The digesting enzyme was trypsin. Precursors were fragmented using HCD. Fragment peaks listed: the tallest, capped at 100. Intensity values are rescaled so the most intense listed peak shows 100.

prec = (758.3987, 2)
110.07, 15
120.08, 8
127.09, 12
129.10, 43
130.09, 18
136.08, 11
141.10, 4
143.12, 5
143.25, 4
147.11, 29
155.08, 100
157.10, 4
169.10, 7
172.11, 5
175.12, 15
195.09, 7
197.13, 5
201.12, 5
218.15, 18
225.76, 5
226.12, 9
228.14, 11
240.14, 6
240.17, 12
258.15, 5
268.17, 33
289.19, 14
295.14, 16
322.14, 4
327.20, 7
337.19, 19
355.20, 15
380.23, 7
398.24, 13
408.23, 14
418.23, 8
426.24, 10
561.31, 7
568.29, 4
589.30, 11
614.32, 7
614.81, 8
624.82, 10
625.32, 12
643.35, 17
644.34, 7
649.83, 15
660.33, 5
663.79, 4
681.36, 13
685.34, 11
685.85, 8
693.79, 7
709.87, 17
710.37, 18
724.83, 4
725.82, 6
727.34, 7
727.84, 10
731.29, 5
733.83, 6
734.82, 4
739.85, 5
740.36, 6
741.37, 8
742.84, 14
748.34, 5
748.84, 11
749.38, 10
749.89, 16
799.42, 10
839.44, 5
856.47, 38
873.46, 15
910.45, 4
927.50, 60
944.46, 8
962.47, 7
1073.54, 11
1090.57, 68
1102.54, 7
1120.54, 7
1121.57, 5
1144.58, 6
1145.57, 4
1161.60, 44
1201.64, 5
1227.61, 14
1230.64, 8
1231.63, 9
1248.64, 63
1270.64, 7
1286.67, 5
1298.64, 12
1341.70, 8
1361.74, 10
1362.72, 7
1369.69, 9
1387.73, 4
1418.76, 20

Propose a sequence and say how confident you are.
PGLSAYAGRPQEAAK, 0.99

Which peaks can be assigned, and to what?
147.11 is y1 | 218.15 is y2 | 289.19 is y3 | 418.23 is y4 | 643.35 is y6 | 856.47 is y8 | 927.50 is y9 | 1090.57 is y10 | 1161.60 is y11 | 1248.64 is y12 | 624.82 is y12++ | 1361.74 is y13 | 681.36 is y13++ | 709.87 is y14++ | 155.08 is b2 | 268.17 is b3 | 355.20 is b4 | 426.24 is b5 | 589.30 is b6 | 660.33 is b7 | 873.46 is b9 | 1227.61 is b12 | 614.32 is b12++ | 1298.64 is b13 | 649.83 is b13++ | 1369.69 is b14 | 685.34 is b14++ | 129.10 is y1-H2O | 130.09 is y1-NH3 | 201.12 is y2-NH3 | 625.32 is y6-H2O | 839.44 is y8-NH3 | 1073.54 is y10-NH3 | 1144.58 is y11-NH3 | 1231.63 is y12-NH3 | 337.19 is b4-H2O | 408.23 is b5-H2O | 127.09 is a2 | 240.17 is a3 | 327.20 is a4 | 398.24 is a5 | 561.31 is a6 | 1341.70 is a14 | 749.89 is p-NH3++ | 226.12 is internal PQ | 240.14 is internal GLS-H2O | 258.15 is internal GLS | 322.14 is internal SAY | 136.08 is immonium Y | 710.37 is y14++ isotope